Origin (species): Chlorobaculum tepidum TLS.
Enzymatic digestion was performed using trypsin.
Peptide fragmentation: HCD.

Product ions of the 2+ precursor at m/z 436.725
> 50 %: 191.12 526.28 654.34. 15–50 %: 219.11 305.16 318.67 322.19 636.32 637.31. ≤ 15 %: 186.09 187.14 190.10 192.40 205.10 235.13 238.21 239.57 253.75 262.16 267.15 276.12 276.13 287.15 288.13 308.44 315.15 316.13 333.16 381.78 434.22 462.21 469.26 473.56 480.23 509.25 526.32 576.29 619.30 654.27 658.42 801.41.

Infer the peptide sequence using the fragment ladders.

The precursor is at m/z 436.725, its charge is 2+, and its neutral mass is 871.435 Da.

In the y series, reading runs from the C-terminus and begins at water plus a proton (19.018):
y2 322.19: +303.17 = possibly F + R
y3 469.26: +147.07 = F
y4 526.28: +57.02 = G
y5 654.34: +128.06 = Q
y6 801.41: +147.07 = F
Spacing between the final y ion and MH+: 71.03 = A

Combined: AFQGF[303.17 Da]. These steps give only the mass of each gap.

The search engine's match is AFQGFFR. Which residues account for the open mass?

303.17: FR, 303.170 by calculation
Its calculated mass is 871.434 Da, and the precursor gives 871.435.

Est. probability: 0.99
Fragment ions:
322.19: y2+
469.26: y3+
526.28: y4+
654.34: y5+
801.41: y6+
219.11: b2+
305.16: y2-NH3+
509.25: y4-NH3+
637.31: y5-NH3+
191.12: a2+
186.09: internal QG
205.10: internal GF
276.13: internal FQ
333.16: internal FQG
480.23: internal FQGF